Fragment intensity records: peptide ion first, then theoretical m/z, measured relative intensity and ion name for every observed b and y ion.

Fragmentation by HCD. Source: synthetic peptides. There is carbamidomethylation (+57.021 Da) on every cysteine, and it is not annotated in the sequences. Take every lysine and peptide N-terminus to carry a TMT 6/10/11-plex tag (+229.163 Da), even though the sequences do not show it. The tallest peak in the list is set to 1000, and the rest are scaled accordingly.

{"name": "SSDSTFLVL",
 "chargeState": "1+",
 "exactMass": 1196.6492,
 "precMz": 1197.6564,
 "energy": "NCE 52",
 "ms2": [[519.261, 1000, "b3"], [317.202, 280, "b1"], [606.293, 180, "b4"], [404.234, 150, "b2"], [707.341, 20, "b5"]]}

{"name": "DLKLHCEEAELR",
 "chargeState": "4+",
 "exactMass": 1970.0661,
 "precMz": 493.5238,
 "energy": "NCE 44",
 "ms2": [[408.273, 1000, "b3++"], [464.815, 680, "b4++"], [175.119, 400, "y1"], [288.203, 390, "y2"], [345.197, 300, "b1"], [488.283, 220, "y4"], [533.345, 200, "b5++"], [617.325, 170, "y5"], [458.281, 120, "b2"], [746.368, 120, "y6"], [906.399, 90, "y7"], [417.246, 50, "y3"], [355.899, 20, "b5+++"], [495.271, 20, "b8+++"], [613.360, 20, "b6++"], [815.539, 20, "b3"], [928.623, 10, "b4"], [1043.458, 10, "y8"]]}

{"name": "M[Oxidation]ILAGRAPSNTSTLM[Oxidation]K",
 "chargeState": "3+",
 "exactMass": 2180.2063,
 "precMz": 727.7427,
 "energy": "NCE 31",
 "ms2": [[376.276, 1000, "y1"], [377.206, 1000, "b1"], [903.011, 1000, "y15++"], [444.270, 667, "b6++"], [523.311, 667, "y2"], [846.469, 667, "y14++"], [479.789, 333, "b7++"], [603.374, 333, "b3"], [636.395, 333, "y3"], [674.411, 333, "b4"], [789.927, 333, "y13++"], [824.475, 333, "y5"]]}

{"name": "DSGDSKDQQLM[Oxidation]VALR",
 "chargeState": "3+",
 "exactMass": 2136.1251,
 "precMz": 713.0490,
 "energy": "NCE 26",
 "ms2": [[582.301, 1000, "b7++"], [767.435, 558, "y11++"], [604.278, 535, "b4"], [175.119, 221, "y1"], [974.545, 140, "y8"], [345.197, 128, "b1"], [710.359, 116, "b9++"], [766.901, 116, "b10++"], [982.014, 105, "b14++"], [524.787, 81, "b6++"], [646.330, 81, "b8++"], [925.472, 81, "b13++"], [840.419, 70, "b11++"], [896.975, 70, "y14++"], [889.953, 58, "b12++"], [359.240, 35, "y3"], [288.203, 23, "y2"], [458.309, 23, "y4"], [853.459, 23, "y13++"], [1089.572, 12, "y9"]]}

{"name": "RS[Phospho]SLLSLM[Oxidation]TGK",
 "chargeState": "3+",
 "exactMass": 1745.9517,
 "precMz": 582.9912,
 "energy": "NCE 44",
 "ms2": [[433.297, 1000, "y2"], [534.345, 680, "y3"], [376.276, 350, "y1"], [277.138, 270, "b2++"], [320.654, 250, "b3++"], [377.197, 250, "b4++"], [386.271, 130, "b1"], [193.639, 120, "b1++"], [433.739, 120, "b5++"], [477.255, 60, "b6++"], [681.380, 60, "y4"], [753.386, 30, "b4"], [866.470, 20, "b5"], [267.676, 10, "y3++"], [554.336, 10, "y8++"], [881.496, 10, "y6"]]}